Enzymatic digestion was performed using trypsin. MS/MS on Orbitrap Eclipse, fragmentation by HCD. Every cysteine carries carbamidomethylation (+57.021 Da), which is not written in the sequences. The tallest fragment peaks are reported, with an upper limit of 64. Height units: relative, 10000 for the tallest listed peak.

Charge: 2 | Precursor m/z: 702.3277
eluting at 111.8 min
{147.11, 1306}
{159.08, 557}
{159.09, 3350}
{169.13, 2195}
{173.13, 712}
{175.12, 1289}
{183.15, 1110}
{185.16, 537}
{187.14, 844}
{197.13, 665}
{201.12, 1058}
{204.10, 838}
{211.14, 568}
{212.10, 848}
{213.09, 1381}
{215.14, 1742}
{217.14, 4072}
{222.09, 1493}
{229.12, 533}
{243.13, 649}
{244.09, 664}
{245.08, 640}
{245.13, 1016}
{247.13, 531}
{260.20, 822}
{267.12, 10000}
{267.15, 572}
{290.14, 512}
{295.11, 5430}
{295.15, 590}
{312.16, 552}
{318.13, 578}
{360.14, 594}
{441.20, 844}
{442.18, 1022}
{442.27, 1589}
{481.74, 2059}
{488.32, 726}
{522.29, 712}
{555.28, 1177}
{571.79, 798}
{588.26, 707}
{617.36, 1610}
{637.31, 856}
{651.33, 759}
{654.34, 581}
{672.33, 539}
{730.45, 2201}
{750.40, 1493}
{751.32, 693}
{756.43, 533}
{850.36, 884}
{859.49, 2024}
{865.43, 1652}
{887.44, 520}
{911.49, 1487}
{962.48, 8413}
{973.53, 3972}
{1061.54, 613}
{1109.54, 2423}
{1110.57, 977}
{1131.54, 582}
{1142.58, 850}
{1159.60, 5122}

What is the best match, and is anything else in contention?
1. MYFPDVEFDIK (prob. 0.99)

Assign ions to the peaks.
m/z 147.11: y1
m/z 260.20: y2
m/z 267.12: a2
m/z 295.11: b2
m/z 312.16: internal-PDV
m/z 441.20: internal-PDVE
m/z 442.18: b3
m/z 481.74: y8++
m/z 522.29: y4
m/z 555.28: y9++
m/z 588.26: internal-PDVEF
m/z 651.33: y5
m/z 750.40: y6
m/z 865.43: y7
m/z 962.48: y8
m/z 1109.54: y9
Apparently also in the isolation window: IMWNELETLVR/2 at m/z 702.37, with y1 175.12, b2 245.13, y4 488.32, y5 617.36, y6 730.45, y8 973.53, y9 1159.60